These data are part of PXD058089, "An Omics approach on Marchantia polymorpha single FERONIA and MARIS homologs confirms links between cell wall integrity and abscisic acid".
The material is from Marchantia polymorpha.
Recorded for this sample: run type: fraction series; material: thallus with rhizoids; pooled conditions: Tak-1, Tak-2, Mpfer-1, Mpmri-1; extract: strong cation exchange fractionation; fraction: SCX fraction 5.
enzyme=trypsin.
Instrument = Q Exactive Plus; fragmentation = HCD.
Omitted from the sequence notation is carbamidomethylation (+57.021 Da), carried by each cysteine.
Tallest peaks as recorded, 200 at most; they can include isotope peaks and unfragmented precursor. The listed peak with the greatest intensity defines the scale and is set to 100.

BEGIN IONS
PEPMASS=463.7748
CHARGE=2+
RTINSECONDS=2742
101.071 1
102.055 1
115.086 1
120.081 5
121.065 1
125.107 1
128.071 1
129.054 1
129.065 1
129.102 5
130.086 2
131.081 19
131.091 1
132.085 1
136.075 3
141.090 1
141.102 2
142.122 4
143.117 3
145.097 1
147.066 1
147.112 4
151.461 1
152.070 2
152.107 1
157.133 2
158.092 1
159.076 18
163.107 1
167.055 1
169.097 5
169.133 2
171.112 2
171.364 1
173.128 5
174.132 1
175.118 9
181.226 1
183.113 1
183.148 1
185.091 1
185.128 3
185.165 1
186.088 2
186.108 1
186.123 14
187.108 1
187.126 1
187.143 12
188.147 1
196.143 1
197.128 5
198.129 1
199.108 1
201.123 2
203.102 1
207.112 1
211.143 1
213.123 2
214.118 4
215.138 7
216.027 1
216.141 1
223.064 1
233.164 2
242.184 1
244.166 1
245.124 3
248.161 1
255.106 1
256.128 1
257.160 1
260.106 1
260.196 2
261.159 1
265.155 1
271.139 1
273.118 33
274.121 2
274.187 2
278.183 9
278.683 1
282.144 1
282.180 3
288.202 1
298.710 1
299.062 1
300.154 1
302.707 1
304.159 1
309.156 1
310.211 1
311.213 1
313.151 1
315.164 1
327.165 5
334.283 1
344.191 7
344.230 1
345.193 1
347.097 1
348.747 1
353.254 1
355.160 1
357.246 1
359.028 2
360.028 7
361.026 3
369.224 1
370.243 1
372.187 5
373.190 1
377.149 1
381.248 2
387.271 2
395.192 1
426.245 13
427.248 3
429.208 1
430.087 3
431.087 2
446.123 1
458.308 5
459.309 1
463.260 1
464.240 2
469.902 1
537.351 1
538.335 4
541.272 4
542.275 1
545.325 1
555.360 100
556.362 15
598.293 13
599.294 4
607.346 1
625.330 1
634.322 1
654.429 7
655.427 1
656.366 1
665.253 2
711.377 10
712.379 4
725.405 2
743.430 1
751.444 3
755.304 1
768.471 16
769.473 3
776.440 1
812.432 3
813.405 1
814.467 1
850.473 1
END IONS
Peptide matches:
1. SANVPALVR | very high
Calculated mass: 925.5345 Da | Matched intensity: 61% | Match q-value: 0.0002 | Precursor neutral mass: 925.535 Da | Order not fixed by the main ion series: S1-A2
Assigned peaks: 131.081 a2 | 132.085 a2 M+1 | 141.102 int(PA-CO) | 157.133 int(AL-CO) | 158.092 y1-NH3 | 159.076 b2 | 169.097 int(PA) | 169.133 int(VP-CO) | 175.118 y1 | 185.128 int(AL) | 186.088 int(AN) | 186.123 int(NV-CO) | 187.126 int(NV-CO) M+1 | 197.128 int(VP) | 198.129 int(VP) M+1 | 214.118 int(NV) | 245.124 a3 | 255.106 b3-H2O | 257.160 y2-NH3 | 273.118 b3 | 274.121 b3 M+1 | 274.187 y2 | 278.183 y5++ | 278.683 y5++ M+1 | 282.180 int(PAL) | 344.191 a4 | 345.193 a4 M+1 | 355.160 b4-NH3 | 370.243 y3-NH3 | 372.187 b4 | 373.190 b4 M+1 | 381.248 int(VPAL) | 387.271 y3 | 458.308 y4 | 459.309 y4 M+1 | 538.335 y5-NH3 | 555.360 y5 | 556.362 y5 M+1 | 654.429 y6 | 655.427 y6 M+1 | 751.444 y7-NH3 | 768.471 y7 | 769.473 y7 M+1